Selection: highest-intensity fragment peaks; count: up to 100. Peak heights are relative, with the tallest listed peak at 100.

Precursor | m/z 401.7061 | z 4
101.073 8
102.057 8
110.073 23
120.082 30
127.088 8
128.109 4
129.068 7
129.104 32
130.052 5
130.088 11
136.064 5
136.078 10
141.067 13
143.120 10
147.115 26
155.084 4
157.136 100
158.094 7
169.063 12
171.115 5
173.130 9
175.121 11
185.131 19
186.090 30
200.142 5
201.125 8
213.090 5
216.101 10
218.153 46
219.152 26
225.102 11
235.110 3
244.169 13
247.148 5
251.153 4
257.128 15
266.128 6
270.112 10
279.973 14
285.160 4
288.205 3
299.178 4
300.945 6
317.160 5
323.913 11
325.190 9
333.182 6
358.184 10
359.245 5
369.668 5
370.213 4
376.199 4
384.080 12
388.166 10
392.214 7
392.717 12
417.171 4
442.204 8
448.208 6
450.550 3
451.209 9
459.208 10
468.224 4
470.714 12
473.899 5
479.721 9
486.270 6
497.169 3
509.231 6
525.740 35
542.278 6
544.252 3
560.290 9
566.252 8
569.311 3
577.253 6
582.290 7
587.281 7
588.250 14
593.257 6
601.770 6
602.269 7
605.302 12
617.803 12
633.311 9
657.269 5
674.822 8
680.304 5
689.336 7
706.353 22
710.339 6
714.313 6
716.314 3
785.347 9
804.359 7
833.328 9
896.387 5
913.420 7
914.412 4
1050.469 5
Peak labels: {"y1": 147.115, "y2": 218.153, "y3": 333.182, "y4": 448.208, "y5": 577.253, "y6": 714.313, "y7": 785.347, "y8": 913.420, "y9": 1050.469, "y9^2": 525.740, "y11^2": 617.803, "y12^2": 674.822, "y13^2": 710.339, "y13^3": 473.899, "b2": 185.131, "b4": 370.213, "y1-H2O": 129.104, "y1-NH3": 130.088, "y2-H2O": 200.142, "y2-NH3": 201.125, "y8-NH3": 896.387, "a2": 157.136, "internal ANA": 257.128, "internal HEDD": 497.169, "imm Q": 101.073, "imm E": 102.057, "imm H": 110.073}
Top candidate: ALANAIHQAHEDDAK
Estimated confidence: 0.99
Monoisotopic mass: 1602.7750 Da
Precursor error: +12.6 ppm
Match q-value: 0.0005
Observed mass: 1602.795 Da
Specificity: one end was not made by the enzyme
Residues whose order the peaks leave open: A1-L2, A5-I6

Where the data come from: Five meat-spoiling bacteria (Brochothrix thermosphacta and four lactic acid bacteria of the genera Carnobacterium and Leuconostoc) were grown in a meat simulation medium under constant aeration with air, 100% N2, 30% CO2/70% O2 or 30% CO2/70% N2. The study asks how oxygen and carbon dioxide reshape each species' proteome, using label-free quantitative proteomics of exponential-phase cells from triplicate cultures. Sample conditions: material: bacterial cells; medium: meat simulation medium; time: exponential growth phase. Protease used: trypsin. The instrument in this experiment was Q Exactive HF-X; ions were fragmented by HCD.